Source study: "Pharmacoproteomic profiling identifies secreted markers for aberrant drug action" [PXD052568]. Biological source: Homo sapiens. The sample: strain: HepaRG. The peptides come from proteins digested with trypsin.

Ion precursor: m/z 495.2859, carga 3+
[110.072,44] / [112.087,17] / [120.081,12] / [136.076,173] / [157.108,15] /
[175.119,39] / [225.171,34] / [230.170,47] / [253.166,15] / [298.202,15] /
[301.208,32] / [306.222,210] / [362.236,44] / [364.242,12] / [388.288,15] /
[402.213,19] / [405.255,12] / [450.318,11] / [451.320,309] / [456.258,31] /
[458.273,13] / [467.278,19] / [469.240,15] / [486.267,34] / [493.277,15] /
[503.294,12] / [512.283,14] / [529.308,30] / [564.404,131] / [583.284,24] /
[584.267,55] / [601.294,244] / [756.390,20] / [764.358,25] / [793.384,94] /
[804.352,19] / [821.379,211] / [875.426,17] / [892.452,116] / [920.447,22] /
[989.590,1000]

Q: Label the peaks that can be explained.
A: 112.087: Imm-R-NH3, 136.076: Imm-Y, 253.166: b2-NH3, 451.320: y1, 458.273: a4, 469.240: b4-NH3, 486.267: b4, 564.404: y2, 583.284: b5-H2O, 584.267: b5-NH3, 601.294: b5, 764.358: b6, 793.384: a7, 804.352: b7-NH3, 821.379: b7, 892.452: a8, 920.447: b8

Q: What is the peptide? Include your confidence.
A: RLSEDYGVLK[TMTpro]
Confidence: 99%

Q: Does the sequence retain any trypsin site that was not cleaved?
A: Uncut after R1; total 1.